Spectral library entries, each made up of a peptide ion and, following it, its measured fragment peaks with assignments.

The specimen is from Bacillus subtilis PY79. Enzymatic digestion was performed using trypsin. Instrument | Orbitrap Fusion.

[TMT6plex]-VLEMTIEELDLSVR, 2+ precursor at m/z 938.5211
102.055 33 "immonium E" | 110.071 79 | 115.087 22 | 116.071 20 | 120.081 107 | 136.076 120 | 155.082 91 | 158.093 39 "y1-NH3"
159.113 22 | 169.097 23 | 169.134 46 | 175.119 217 "y1" | 176.160 53 | 178.237 24 | 183.149 28 | 187.108 24
187.144 21 | 188.160 51 | 197.129 45 | 201.124 37 | 213.087 27 | 215.139 32 | 227.103 21 | 228.135 20
229.119 50 | 230.171 548 "intact tag" | 233.132 21 | 238.119 51 | 240.135 27 | 243.134 53 | 244.093 24 | 245.077 20
248.181 28 | 257.161 23 "y2-NH3" | 259.093 29 | 259.268 1000 | 262.152 37 | 274.188 29 "y2" | 288.204 31 | 301.244 186 "a1"
302.118 171 | 317.176 46 | 323.209 23 | 326.172 23 | 329.239 238 "b1" | 361.220 32 "y3" | 376.277 160 | 387.207 21
414.330 23 "a2" | 423.199 27 | 442.324 99 "b2" | 444.266 39 | 456.294 24 "y4-H2O" | 474.305 357 "y4" | 475.223 20 "int(LEMT)" | 489.362 70
492.293 21 | 505.320 42 | 515.331 38 | 543.372 32 "a3" | 571.367 173 "b3" | 589.333 20 "y5" | 616.353 45 | 628.315 30
633.338 23 | 645.356 22 | 645.452 39 | 702.412 195 "b4" | 715.423 30 | 759.428 22 | 785.446 72 "b5-H2O" | 788.400 22
803.456 200 "b5" | 805.388 28 | 813.468 21 | 831.460 59 "y7" | 856.426 47 | 898.531 74 "b6-H2O" | 916.540 60 "b6" | 920.521 25
929.517 40 "precursor-H2O++" | 960.502 39 "y8" | 1007.554 52 | 1045.582 105 "b7" | 1073.587 42 "y9" | 1136.601 41 | 1156.630 21 | 1174.630 148 "b8"
1265.636 49 | 1290.706 81 | 1305.677 114 "y11" | 1364.711 26 | 1390.773 25 | 1402.738 54 "b10" | 1434.720 82 "y12" | 1461.764 183
1547.803 88 "y13" | 1646.874 22 | 1700.894 22 | 1717.902 175
Assignment confidence: confident, 99%

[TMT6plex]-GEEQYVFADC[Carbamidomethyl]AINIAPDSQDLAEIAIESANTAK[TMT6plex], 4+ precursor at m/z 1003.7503
101.071 28 "immonium Q" | 110.071 132 | 120.081 206 "immonium F" | 136.076 191 "immonium Y" | 169.097 29 "int(AP)" | 175.119 56 | 176.160 39 | 178.232 136
185.129 38 "int(AI)" | 186.087 28 "int(AN)" | 188.160 32 | 197.129 42 | 200.140 32 "int(IN-CO)" | 201.124 36 "int(DL-CO)" | 213.087 65 "int(PD)" | 219.113 32 "int(FA)"
226.119 33 | 228.134 79 "int(IN)" | 229.119 37 "int(DL)" | 230.171 364 "intact tag" | 240.098 27 | 243.134 32 "int(EI)" | 248.181 142 | 256.093 55
257.124 26 | 259.267 955 | 262.151 61 | 263.139 33 "int(YV)" | 272.172 44 | 284.124 29 "int(APD)" | 299.172 35 "int(AIN)" | 300.119 41 "int(PDS)"
313.259 37 | 327.130 28 | 331.125 34 "int(DSQ)" | 334.140 66 "int(FAD)" | 343.255 30 | 347.102 38 "int(ADC[Carbamidomethyl])" | 369.177 35 | 375.171 32
376.277 372 "y1" | 403.162 52 | 415.233 30 | 423.199 42 | 428.179 73 "int(PDSQ)" | 447.314 233 "y2" | 450.754 27 | 463.310 40
489.361 49 | 525.196 60 | 529.321 98 | 543.207 150 "int(PDSQD)" | 545.279 52 "b3" | 548.362 112 "y3" | 577.291 28 | 614.244 33
638.283 29 | 656.291 48 "int(PDSQDL)" | 662.406 161 "y4" | 666.381 157 | 673.338 255 "b4" | 701.390 42 | 709.314 41 | 727.329 54
733.443 87 "y5" | 772.438 43 | 780.425 209 | 802.463 58 "y6-H2O" | 808.407 99 "a5" | 816.468 55 | 820.474 172 "y6" | 829.468 30
836.402 722 "b5" | 856.370 72 | 865.514 33 | 907.477 54 "a6" | 931.511 33 "y7-H2O" | 932.497 42 "y7-NH3" | 935.470 1000 "b6" | 949.517 253 "y7"
991.508 70 | 1008.538 388 | 1022.542 25 | 1040.494 31 | 1045.591 36 | 1062.601 150 "y8" | 1082.538 351 "b7" | 1115.622 29 "y9-H2O"
1116.620 62 "y9-NH3" | 1133.637 208 "y9" | 1153.570 114 "b8" | 1179.557 39 | 1199.649 26 | 1246.723 48 "y10" | 1268.608 140 "b9" | 1308.885 58
1376.779 27 | 1500.670 39 | 1678.844 44 | 1840.883 67
Assignment confidence: confident, 99%

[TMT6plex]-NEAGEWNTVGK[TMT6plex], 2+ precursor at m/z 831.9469
120.081 12 | 138.055 20 | 159.092 12 "immonium W" | 176.160 35 | 178.238 10 | 188.160 32 | 230.171 242 "intact tag" | 248.181 16
259.268 1000 | 275.172 15 | 316.219 24 "a1" | 317.259 11 | 344.214 79 "b1" | 376.277 64 "y1" | 433.298 142 "y2" | 445.262 74 "a2"
473.257 129 "b2" | 516.300 22 "a3" | 532.368 52 "y3" | 544.295 61 "b3" | 601.317 54 "b4" | 633.416 52 "y4" | 702.364 55 "a5" | 730.359 158 "b5"
730.430 15 "y5-NH3" | 747.459 63 "y5" | 771.401 10 | 822.945 14 "precursor-H2O++" | 823.435 36 "precursor-NH3++" | 888.443 31 "a6" | 916.438 50 "b6" | 933.538 53 "y6"
1002.489 25 "a7" | 1012.461 13 | 1030.482 69 "b7" | 1062.584 12 "y7" | 1087.521 24 | 1103.535 19 "a8" | 1113.518 24 "b8-H2O" | 1119.602 38 "y8"
1131.530 49 "b8" | 1190.641 35 "y9" | 1212.589 13 "b9-H2O" | 1230.598 27 "b9" | 1287.612 11 "b10" | 1487.744 27 | 1504.762 138
Assignment confidence: confident, 99%

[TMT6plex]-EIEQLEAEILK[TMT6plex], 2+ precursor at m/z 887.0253
110.071 20 | 120.081 19 | 136.076 24 | 159.134 10 | 176.160 47 | 178.234 13 | 183.150 12 | 188.160 40
199.181 11 | 201.088 18 "int(EA)" | 230.078 36 | 230.171 319 "intact tag" | 243.135 22 "int(IE)" | 248.182 20 | 258.109 11 "int(EQ)" | 259.269 1000
314.172 22 "int(LEA)" | 315.265 13 | 330.131 11 "int(EAE)" | 331.219 104 "a1" | 345.105 45 | 353.183 12 "int(IEQ-H2O)" | 354.167 10 | 359.214 263 "b1"
371.194 23 "int(IEQ)" | 376.277 222 "y1" | 425.205 18 | 437.288 12 | 443.216 20 "int(LEAE)" | 444.304 66 "a2" | 458.190 12 | 472.299 116 "b2"
475.346 10 | 489.362 133 "y2" | 554.251 13 | 571.275 18 | 573.348 54 "a3" | 585.395 16 | 601.342 200 "b3" | 602.446 84 "y3"
618.368 40 | 630.369 26 | 684.359 13 | 698.479 15 | 701.407 89 "a4" | 713.480 13 "y4-H2O" | 729.401 262 "b4" | 731.489 55 "y4"
753.414 18 | 800.474 20 | 802.526 89 "y5" | 813.404 11 | 814.491 41 "a5" | 842.485 129 "b5" | 913.559 16 "y6-H2O" | 931.569 83 "y6"
943.534 28 "a6" | 971.528 185 "b6" | 1014.574 16 "a7" | 1042.565 117 "b7" | 1044.654 53 "y7" | 1143.614 38 "a8" | 1153.595 14 "b8-H2O" | 1154.583 12 "b8-NH3"
1155.686 13 "y8-NH3" | 1171.608 190 "b8" | 1172.716 24 "y8" | 1256.697 11 "a9" | 1284.693 60 "b9" | 1301.754 38 "y9" | 1397.779 19 "b10" | 1414.837 20 "y10"
1597.898 17 | 1614.913 92 | 1755.036 43
Assignment confidence: confident, 99%

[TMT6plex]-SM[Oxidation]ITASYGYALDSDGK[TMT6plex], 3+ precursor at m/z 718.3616
102.055 23 | 110.071 106 | 119.049 25 | 120.081 215 | 133.061 51 | 136.076 721 "immonium Y" | 157.134 36 | 175.119 28
176.160 44 | 185.129 23 | 188.160 27 | 193.097 56 | 221.093 40 | 221.129 69 | 227.066 105 | 229.119 29
230.081 22 | 230.170 338 "intact tag" | 244.093 116 | 248.181 120 | 249.123 78 | 259.268 1000 | 277.119 38 | 286.155 24
308.124 28 "int(SYG)" | 311.106 25 | 330.683 56 | 331.218 31 | 339.689 83 | 345.196 28 | 366.202 73 | 376.276 200 "y1"
390.228 25 | 394.143 43 | 400.240 30 "b2-CH4SO" | 401.272 63 | 402.256 58 | 409.718 54 | 418.723 33 | 433.298 407 "y2"
459.278 30 | 461.152 53 | 464.239 67 "b2" | 473.267 30 | 475.345 143 | 485.294 49 | 503.304 297 | 513.327 36 "b3-CH4SO"
548.326 134 "y3" | 574.414 45 | 577.323 84 "b3" | 588.393 97 | 598.377 77 | 606.310 45 | 614.372 52 "b4-CH4SO" | 616.388 570
635.357 266 "y4" | 660.363 27 "b4-H2O" | 677.346 57 | 678.368 73 "b4" | 685.410 87 "b5-CH4SO" | 702.473 40 | 732.375 63 "y5-H2O" | 744.449 23
749.407 131 "b5" | 750.385 309 "y5" | 751.459 68 | 754.430 48 | 772.443 100 "b6-CH4SO" | 779.452 486 | 806.392 41 | 818.429 154 "b6-H2O"
836.441 157 "b6" | 845.459 30 "y6-H2O" | 862.490 98 | 863.472 104 "y6" | 917.492 24 | 919.514 47 | 920.434 46 | 926.488 70
934.504 47 "y7" | 935.520 45 | 945.527 71 | 963.535 72 | 980.474 43 | 981.496 42 "b7-H2O" | 983.518 28 | 989.449 22
992.528 190 "b8-CH4SO" | 999.510 55 "b7" | 1007.468 67 | 1009.525 70 | 1027.539 41 | 1056.526 461 "b8" | 1090.507 81 | 1127.589 44
1155.593 38 "b9-CH4SO" | 1219.593 31 "b9" | 1226.610 22 | 1916.348 25
Assignment confidence: fairly confident, 90%

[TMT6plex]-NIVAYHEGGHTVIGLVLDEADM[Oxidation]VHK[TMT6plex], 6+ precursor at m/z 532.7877
102.055 19 "immonium E" | 110.072 161 "immonium H" | 133.086 40 | 136.076 41 "immonium Y" | 143.118 11 | 177.113 19 | 178.231 34 | 181.061 16
182.045 13 | 183.113 15 "int(TV-H2O)" | 185.165 17 | 199.072 20 | 201.124 16 "int(TV)" | 217.082 61 "int(DE-CO)" | 229.119 32 "int(LD)" | 230.171 135 "intact tag"
245.077 82 "int(DE)" | 248.181 11 | 253.155 10 | 259.265 191 | 263.070 31 "int(DM[Oxidation])" | 270.109 28 | 298.104 23 "int(DEA-H2O)" | 311.147 13
311.698 13 | 316.115 35 "int(DEA)" | 334.108 32 "int(ADM[Oxidation])" | 335.147 20 | 344.214 35 "b1" | 353.157 17 "int(GGHT)" | 355.209 11 | 376.277 362 "y1"
381.147 10 | 386.262 14 | 427.565 19 | 429.304 23 "a2" | 431.142 39 "int(DEAD)" | 436.897 25 | 454.910 122 | 457.298 98 "b2"
464.576 51 | 470.580 45 | 496.774 49 | 513.336 738 "y2" | 556.367 84 "b3" | 560.305 14 | 612.405 172 "y3" | 627.405 179 "b4"
640.844 28 | 654.842 21 | 678.416 16 | 695.442 111 "y4-CH4SO" | 696.360 32 | 705.366 34 | 711.408 20 | 731.395 50
732.889 11 | 745.895 13 | 759.438 59 "y4" | 762.473 21 "a5" | 790.468 190 "b5" | 810.469 108 "y5-CH4SO" | 874.462 98 "y5" | 881.507 127 "y6-CH4SO"
899.532 14 "a6" | 927.527 45 "b6" | 945.513 153 "y6" | 1010.549 80 "y7-CH4SO" | 1056.568 161 "b7" | 1074.547 64 "y7" | 1107.573 43 | 1113.592 81 "b8"
1125.577 215 "y8-CH4SO" | 1170.611 353 "b9" | 1189.575 186 "y8" | 1238.660 52 "y9-CH4SO" | 1261.667 22 | 1263.677 24 | 1279.678 740 "a10" | 1302.658 43 "y9"
1307.673 894 "b10" | 1336.700 32 | 1362.714 93 | 1363.717 329 | 1364.701 298 | 1380.725 295 "a11" | 1390.710 1000 "b11-H2O" | 1408.720 897 "b11"
1461.784 247 | 1479.794 334 "a12" | 1489.779 315 "b12-H2O" | 1507.790 154 "b12" | 1592.876 18 "a13" | 1602.860 19 "b13-H2O" | 1620.885 75 "b13" | 1633.870 20
1659.883 55 "b14-H2O" | 1677.894 372 "b14" | 1762.994 37 "a15" | 1790.976 27 "b15"
Assignment confidence: confident, 99%